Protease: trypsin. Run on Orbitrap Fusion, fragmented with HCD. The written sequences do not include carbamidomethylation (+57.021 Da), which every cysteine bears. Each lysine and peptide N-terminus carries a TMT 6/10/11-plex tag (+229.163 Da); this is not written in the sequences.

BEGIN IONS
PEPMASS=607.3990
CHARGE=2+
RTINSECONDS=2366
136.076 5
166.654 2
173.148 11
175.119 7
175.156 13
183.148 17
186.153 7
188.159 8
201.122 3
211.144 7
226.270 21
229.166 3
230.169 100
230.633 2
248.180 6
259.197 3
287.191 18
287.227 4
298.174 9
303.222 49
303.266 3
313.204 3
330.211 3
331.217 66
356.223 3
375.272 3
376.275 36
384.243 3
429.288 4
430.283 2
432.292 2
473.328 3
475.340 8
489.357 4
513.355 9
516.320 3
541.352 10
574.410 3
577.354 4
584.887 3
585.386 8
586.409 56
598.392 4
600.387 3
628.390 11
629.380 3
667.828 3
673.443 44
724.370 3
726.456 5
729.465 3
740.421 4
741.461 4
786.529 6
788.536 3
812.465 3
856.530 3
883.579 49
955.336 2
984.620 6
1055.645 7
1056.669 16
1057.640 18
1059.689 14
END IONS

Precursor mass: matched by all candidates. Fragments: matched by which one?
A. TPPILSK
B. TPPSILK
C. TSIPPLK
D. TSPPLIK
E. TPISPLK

TPISPLK, candidate E. Matching b and y ions: 4 for A, 5 for B, 6 for C, 4 for D and 9 for E.

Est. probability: 90%
Competing matches: TPLSPLK (prob. 5%)
What each peak is (first sequence): 376.275 y1, 489.357 y2, 586.409 y3, 673.443 y4, 786.529 y5, 883.579 y6, 331.217 b1, 541.352 b3, 628.390 b4, 303.222 a1, 513.355 a3, 600.387 a4, 598.392 p-H2O²⁺, 183.148 int. PI-CO, 201.122 int. IS, 211.144 int. PI, 298.174 int. PIS, 230.169 intact tag